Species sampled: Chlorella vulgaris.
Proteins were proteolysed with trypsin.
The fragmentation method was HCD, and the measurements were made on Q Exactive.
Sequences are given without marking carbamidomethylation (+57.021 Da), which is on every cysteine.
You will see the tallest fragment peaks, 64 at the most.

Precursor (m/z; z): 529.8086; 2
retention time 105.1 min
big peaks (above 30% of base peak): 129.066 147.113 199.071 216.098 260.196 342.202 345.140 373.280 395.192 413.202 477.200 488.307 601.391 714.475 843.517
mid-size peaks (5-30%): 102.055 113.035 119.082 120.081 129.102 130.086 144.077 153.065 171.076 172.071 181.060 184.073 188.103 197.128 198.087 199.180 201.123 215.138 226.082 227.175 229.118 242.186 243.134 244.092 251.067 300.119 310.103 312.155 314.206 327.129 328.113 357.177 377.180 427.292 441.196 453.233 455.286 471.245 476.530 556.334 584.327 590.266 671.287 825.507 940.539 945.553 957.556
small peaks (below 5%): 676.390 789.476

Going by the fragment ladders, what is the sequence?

Precursor m/z 529.8086 at 2+ works out to 1057.603 Da neutral mass.

y series, C-terminal end first, starting from the mass of water plus a proton (19.018):
y1 147.113: +128.095 = K
y2 260.196: +113.083 = L/I
y3 373.280: +113.084 = L/I
y4 488.307: +115.027 = D
y5 601.391: +113.084 = L/I
y6 714.475: +113.084 = L/I
y7 843.517: +129.042 = E
y8 957.556: +114.039 = N
Difference between MH+ and the last y ion: 101.05 = T

For the b series, read from the N-terminus and start from a proton (1.007):
b2 216.098: +215.091 = tentatively N + T, or Q + S, order unknown
b3 345.140: +129.042 = E

Peptide match TNEILDILK; calc. mass 1057.602 Da. The steps do not tell L from I, so the letters chosen there are not shown by the ladders.

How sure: very strong
Assigned peaks: y(5) = 601.39; b(2) = 216.10; internal-ILD = 342.20; y(2) = 260.20; y(1) = 147.11; y(7) = 843.52; y(6) = 714.48; y(4) = 488.31; b(3) = 345.14; b(2)-17 = 199.07; y(3) = 373.28; y(1)-18 = 129.10; b(3)-17 = 328.11; internal-EILD = 471.25; y(1)-17 = 130.09; internal-LD = 229.12; internal-NE = 244.09; internal-ILDI = 455.29; a(2) = 188.10; internal-LD-28 = 201.12; internal-EI-28 = 215.14; b(2)-18 = 198.09; b(3)-18 = 327.13; internal-EI = 243.13; y(7)-18 = 825.51; internal-IL-28 = 199.18; internal-IL = 227.18; immonium E = 102.06; internal-NE-18 = 226.08; y(2)-18 = 242.19; y(8) = 957.56; y(8)-17 = 940.54; internal-NEI = 357.18; b(4)-17 = 441.20